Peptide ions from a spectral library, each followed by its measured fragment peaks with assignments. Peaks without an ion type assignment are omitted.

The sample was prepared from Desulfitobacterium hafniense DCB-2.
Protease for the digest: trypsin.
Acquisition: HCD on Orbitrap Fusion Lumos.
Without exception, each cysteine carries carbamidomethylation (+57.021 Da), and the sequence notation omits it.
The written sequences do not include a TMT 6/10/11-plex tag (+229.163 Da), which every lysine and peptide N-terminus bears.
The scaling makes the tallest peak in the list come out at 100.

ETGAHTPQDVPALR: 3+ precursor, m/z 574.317
110.07;50 [imm(H)],158.09;3 [y1-NH3],169.10;4 [int(PA)],175.12;18 [y1],198.13;3 [int(PQ-CO)],226.12;8 [int(PQ)],228.65;2 [y4 2+],230.17;5 [intact tag],239.12;3 [int(HT)],244.10;2 [int(QD)]
271.18;4 [y2-NH3],282.18;3 [int(PAL)],331.22;2 [a1],341.15;16 [int(PQD)],359.22;7 [b1],359.24;2 [y3],363.20;17 [b5 2+],404.72;4 [b6-H2O 2+],413.72;12 [b6 2+],439.27;13 [y4-NH3]
439.75;7 [y8-NH3 2+],440.22;5 [int(PQDV)],448.26;7 [y8 2+],453.24;3 [b7-H2O 2+],456.30;31 [y4],460.27;5 [b2],517.29;24 [b3],538.34;2 [y5-NH3],555.37;48 [y5],558.31;3 [y10-H2O 2+]
558.81;3 [y10-H2O 2+ 13C],560.33;29 [a4],568.31;7 [precursor-H2O 3+],583.79;3 [b9 2+],588.33;100 [b4],624.32;3 [b10-H2O 2+],624.82;4 [b10-H2O 2+ 13C],670.40;23 [y6],697.39;12 [a5],725.39;17 [b5]
781.43;9 [y7-NH3],798.45;19 [y7],808.43;3 [b6-H2O],826.43;5 [b6],878.49;2 [y8-NH3],895.51;53 [y8],996.56;4 [y9]
Certainty: 99%

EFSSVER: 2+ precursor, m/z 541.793
102.06;6 [imm(E)],112.09;4 [imm(R-NH3)],120.08;7 [imm(F)],157.11;3 [y1-H2O],158.09;17 [y1-NH3],159.11;4 [int(SV-CO)],175.12;100 [y1],187.11;2 [int(SV)],229.12;4 [int(VE)],230.17;33 [intact tag]
235.11;3 [int(FS)],287.14;16 [y2-NH3],304.16;7 [y2],331.22;18 [a1],359.22;34 [b1],386.21;4 [y3-NH3],403.23;4 [y3],478.29;7 [a2],490.27;7 [y4],506.29;19 [b2]
532.79;14 [precursor-H2O 2+],565.33;6 [a3],575.31;10 [b3-H2O],577.30;12 [y5],593.32;29 [b3],652.36;18 [a4],662.34;29 [b4-H2O],680.35;77 [b4],706.36;3 [y6-H2O],707.34;3 [y6-NH3]
724.37;35 [y6],751.43;18 [a5],761.41;9 [b5-H2O],779.42;27 [b5],880.47;6 [a6],908.46;16 [b6]
Certainty: 99%

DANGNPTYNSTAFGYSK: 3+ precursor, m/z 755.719
120.08;10 [imm(F)],136.08;41 [imm(Y)],171.11;9 [int(PT-CO)],181.10;13 [int(PT-H2O)],199.11;5 [int(PT)],202.08;5 [int(NS)],230.17;29 [intact tag],278.12;5 [int(YN)],345.20;6 [b1],376.28;21 [y1]
388.24;3 [a2],416.24;7 [b2],463.31;42 [y2],476.22;4 [int(NPTY)],530.28;12 [b3],587.30;21 [b4],626.38;17 [y3],673.35;17 [a5],683.40;49 [y4],684.32;6 [b5-NH3]
701.35;100 [b5],798.40;4 [b6],830.47;29 [y5],871.45;6 [a7],881.44;23 [b7-H2O],899.45;19 [b7],901.50;12 [y6],1002.55;5 [y7],1034.52;4 [a8],1044.50;3 [b8-H2O]
1062.51;8 [b8],1089.59;5 [y8],1176.56;6 [b9]
Certainty: 99%

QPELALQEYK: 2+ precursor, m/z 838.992
101.07;2 [imm(Q)],136.08;4 [imm(Y)],199.11;3 [int(PE-CO)],227.10;17 [int(PE)],230.17;100 [intact tag],258.11;2 [int(QE)],330.24;38 [a1],340.19;11 [int(PEL)],358.23;51 [b1],371.19;3 [int(LQE)]
376.28;22 [y1],411.23;13 [int(PELA)],455.29;2 [b2],524.31;2 [int(PELAL)],539.34;22 [y2],556.33;7 [a3],584.33;17 [b3],668.39;12 [y3],669.42;4 [a4],697.41;12 [b4]
740.46;4 [a5],768.45;17 [b5],778.43;3 [y4-H2O],779.42;5 [y4-NH3],796.45;21 [y4],830.48;3 [precursor-NH3 2+],853.54;3 [a6],881.54;5 [b6],909.53;14 [y5],980.57;11 [y6]
1009.59;6 [b7],1093.65;6 [y7],1138.64;6 [b8],1222.70;3 [y8],1319.75;27 [y9]
Certainty: 99%

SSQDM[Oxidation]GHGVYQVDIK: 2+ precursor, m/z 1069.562
110.07;8 [imm(H)],195.09;6 [int(GH)],230.17;80 [intact tag],289.21;9 [a1],292.13;8 [int(YQ)],317.20;17 [b1],376.24;11 [a2],376.28;52 [y1],404.24;17 [b2],489.36;100 [y2]
504.30;18 [a3],532.30;12 [b3],604.39;28 [y3],619.33;24 [a4],647.33;88 [b4],703.46;16 [y4],730.36;9 [b5-CH4SO],787.38;21 [b6-CH4SO],814.50;5 [y5-NH3],815.50;5 [y5-NH3 13C]
831.52;13 [y5],924.45;19 [b7-CH4SO],981.47;27 [b8-CH4SO],994.58;22 [y6],1037.56;7 [precursor-CH4SO 2+],1080.54;16 [b9-CH4SO],1081.54;20 [b9-CH4SO 13C],1093.65;5 [y7],1094.66;7 [y7 13C],1150.67;22 [y8]
1151.68;25 [y8 13C],1243.60;8 [b10-CH4SO],1244.60;9 [b10-CH4SO 13C],1344.76;6 [y10],1345.76;9 [y10 13C],1371.66;6 [b11-CH4SO],1585.75;7 [b13-CH4SO]
Certainty: 99%

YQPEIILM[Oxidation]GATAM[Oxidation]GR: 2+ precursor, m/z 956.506
158.09;7 [y1-NH3],175.12;11 [y1],230.17;77 [intact tag],232.14;13 [y2],340.19;15 [int(PEI)],365.24;48 [a1],386.22;8 [y4-CH4SO],393.24;88 [b1],450.22;4 [y4],453.27;7 [int(PEII)]
493.30;36 [a2],521.30;100 [b2],615.33;17 [y7-CH4SO],719.40;11 [a4],747.39;46 [b4],832.48;22 [a5],860.48;53 [b5],945.57;22 [a6],973.56;47 [b6],1058.65;8 [a7]
1086.65;23 [b7],1169.69;8 [b8-CH4SO],1226.71;5 [b9-CH4SO],1297.74;5 [b10-CH4SO],1327.71;15 [y13-CH4SO]
Certainty: 99%